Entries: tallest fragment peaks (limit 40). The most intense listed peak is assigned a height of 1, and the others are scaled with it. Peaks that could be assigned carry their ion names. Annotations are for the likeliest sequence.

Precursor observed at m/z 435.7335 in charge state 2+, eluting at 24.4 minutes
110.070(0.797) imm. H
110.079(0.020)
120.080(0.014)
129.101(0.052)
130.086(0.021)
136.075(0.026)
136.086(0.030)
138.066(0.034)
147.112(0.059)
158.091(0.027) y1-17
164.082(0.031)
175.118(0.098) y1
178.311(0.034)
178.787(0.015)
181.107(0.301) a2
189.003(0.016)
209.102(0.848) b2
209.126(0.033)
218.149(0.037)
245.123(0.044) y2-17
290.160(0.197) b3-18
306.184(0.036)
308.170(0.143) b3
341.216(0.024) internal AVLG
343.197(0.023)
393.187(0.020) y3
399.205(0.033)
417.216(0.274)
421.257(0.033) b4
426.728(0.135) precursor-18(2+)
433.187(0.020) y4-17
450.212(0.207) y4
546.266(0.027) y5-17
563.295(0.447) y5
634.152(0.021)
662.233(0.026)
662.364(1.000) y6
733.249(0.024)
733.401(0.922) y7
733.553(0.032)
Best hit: HAVLGMSR (confidence 99%)
Modified residues: none | Formula: C36H63N13O10S | Calculated mass: 869.4542 Da | Precursor error: -2.0 ppm | Explained intensity: 86% | Cleavages seen: 6 of 7 | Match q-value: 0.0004 | Neutral mass: 869.452 Da

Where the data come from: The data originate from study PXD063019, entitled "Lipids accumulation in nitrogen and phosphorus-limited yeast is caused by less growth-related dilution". Organisms in this study: Yarrowia lipolytica and Rhodotorula toruloides. Sample conditions: strain: IFO0880; material: cells; method: label-free data-dependent acquisition, Orbitrap Fusion Lumos. Protein cleavage by trypsin. MS/MS fragmentation: HCD.